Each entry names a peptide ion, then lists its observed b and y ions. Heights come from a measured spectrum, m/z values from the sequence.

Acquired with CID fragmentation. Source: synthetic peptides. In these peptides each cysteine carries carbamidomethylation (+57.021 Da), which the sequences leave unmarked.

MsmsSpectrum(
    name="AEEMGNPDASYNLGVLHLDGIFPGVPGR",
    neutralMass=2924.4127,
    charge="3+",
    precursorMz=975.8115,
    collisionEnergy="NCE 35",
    data={329.193: (4, "y3"), 330.130: (2, "b3"), 461.170: (1, "b4"), 485.283: (2, "y5"), 518.192: (1, "b5"), 582.336: (10, "y6"), 632.234: (8, "b6"), 632.844: (5, "y12^2+"), 689.385: (2, "y13^2+"), 729.404: (7, "y7"), 738.920: (1, "y14^2+"), 767.430: (5, "y15^2+"), 823.972: (2, "y16^2+"), 842.488: (3, "y8"), 844.314: (4, "b8"), 880.994: (5, "y17^2+"), 899.510: (5, "y9"), 915.351: (3, "b9"), 956.449: (4, "b18^2+"), 962.526: (6, "y18^2+"), 1006.042: (12, "y19^2+"), 1013.962: (1, "b19^2+"), 1014.537: (5, "y10"), 1041.560: (8, "y20^2+"), 1042.473: (5, "b20^2+"), 1099.074: (3, "y21^2+"), 1127.621: (2, "y11"), 1147.600: (100, "y22^2+"), 1172.549: (4, "b22^2+"), 1204.621: (11, "y23^2+"), 1221.076: (2, "b23^2+"), 1233.132: (20, "y24^2+"), 1249.586: (2, "b24^2+"), 1264.680: (2, "y12"), 1279.490: (1, "b12"), 1299.121: (11, "b25^2+"), 1377.764: (3, "y13"), 1392.574: (2, "b13")}
)

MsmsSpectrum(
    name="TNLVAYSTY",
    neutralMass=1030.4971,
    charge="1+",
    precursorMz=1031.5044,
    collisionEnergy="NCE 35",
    data={329.182: (3, "b3"), 370.161: (3, "y3"), 428.250: (6, "b4"), 499.287: (33, "b5"), 533.224: (8, "y4"), 604.261: (24, "y5"), 662.351: (100, "b6"), 703.330: (13, "y6"), 749.383: (53, "b7"), 816.414: (11, "y7"), 850.430: (89, "b8"), 930.457: (5, "y8")}
)

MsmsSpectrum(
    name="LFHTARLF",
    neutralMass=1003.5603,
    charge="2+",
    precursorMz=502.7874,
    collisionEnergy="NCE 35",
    data={250.137: (2, "b4^2+"), 261.160: (3, "b2"), 279.170: (1, "y2"), 363.706: (61, "b6^2+"), 372.711: (100, "y6^2+"), 398.219: (19, "b3"), 420.248: (17, "b7^2+"), 435.271: (3, "y3"), 446.245: (13, "y7^2+"), 506.309: (2, "y4"), 570.303: (1, "b5"), 607.356: (27, "y5"), 726.405: (4, "b6"), 744.415: (15, "y6"), 839.489: (1, "b7"), 891.484: (1, "y7")}
)

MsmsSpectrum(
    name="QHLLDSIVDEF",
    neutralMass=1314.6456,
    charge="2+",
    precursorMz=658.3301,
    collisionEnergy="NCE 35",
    data={295.129: (7, "y2"), 379.209: (2, "b3"), 404.222: (3, "b7^2+"), 410.156: (17, "y3"), 453.756: (4, "b8^2+"), 492.293: (10, "b4"), 509.224: (26, "y4"), 511.269: (40, "b9^2+"), 575.791: (73, "b10^2+"), 594.301: (7, "y10^2+"), 607.320: (18, "b5"), 622.308: (30, "y5"), 694.352: (6, "b6"), 709.340: (5, "y6"), 807.436: (50, "b7"), 824.367: (4, "y7"), 906.504: (100, "b8"), 937.451: (3, "y8"), 1021.531: (34, "b9"), 1150.574: (23, "b10")}
)

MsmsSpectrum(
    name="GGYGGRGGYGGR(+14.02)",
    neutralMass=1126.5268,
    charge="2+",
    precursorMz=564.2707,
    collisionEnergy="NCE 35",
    data={189.135: (12, "y1"), 246.156: (4, "y2"), 278.114: (8, "b3"), 303.178: (12, "y3"), 335.135: (5, "b4"), 368.696: (5, "y7^2+"), 392.156: (8, "b5"), 397.207: (7, "y8^2+"), 425.718: (9, "y9^2+"), 441.696: (2, "b10^2+"), 466.241: (14, "y4"), 470.207: (13, "b11^2+"), 507.249: (14, "y10^2+"), 523.262: (24, "y5"), 535.760: (40, "y11^2+"), 548.258: (53, "b6"), 580.284: (100, "y6"), 605.279: (7, "b7"), 662.300: (12, "b8"), 736.385: (2, "y7"), 825.364: (22, "b9"), 882.385: (18, "b10"), 939.407: (57, "b11")}
)

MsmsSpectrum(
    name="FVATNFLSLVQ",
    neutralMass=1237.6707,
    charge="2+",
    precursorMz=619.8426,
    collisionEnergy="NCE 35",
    data={246.145: (21, "y2"), 247.144: (11, "b2"), 318.181: (5, "b3"), 359.229: (14, "y3"), 419.229: (3, "b4"), 446.261: (68, "y4"), 533.272: (16, "b5"), 559.345: (77, "y5"), 680.340: (46, "b6"), 706.413: (24, "y6"), 793.424: (56, "b7"), 820.456: (5, "y7"), 880.456: (15, "b8"), 921.504: (6, "y8"), 992.541: (2, "y9"), 993.540: (25, "b9"), 1091.609: (19, "y10"), 1092.609: (100, "b10")}
)

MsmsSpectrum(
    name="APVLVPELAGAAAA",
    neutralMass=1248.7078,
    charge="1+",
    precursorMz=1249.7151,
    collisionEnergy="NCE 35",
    data={480.318: (4, "b5"), 706.413: (2, "b7"), 770.404: (47, "y9"), 819.497: (13, "b8"), 869.473: (4, "y10"), 890.535: (21, "b9"), 947.556: (12, "b10"), 982.557: (3, "y11"), 1018.593: (62, "b11"), 1089.630: (98, "b12"), 1160.667: (100, "b13")}
)

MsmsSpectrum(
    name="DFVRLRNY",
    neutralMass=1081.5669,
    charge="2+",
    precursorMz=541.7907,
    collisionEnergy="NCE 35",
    data={263.103: (4, "b2"), 296.124: (1, "y2"), 394.232: (12, "b6^2+"), 410.743: (2, "y6^2+"), 451.254: (20, "b7^2+"), 452.225: (6, "y3"), 484.277: (100, "y7^2+"), 518.272: (3, "b4"), 565.309: (5, "y4")}
)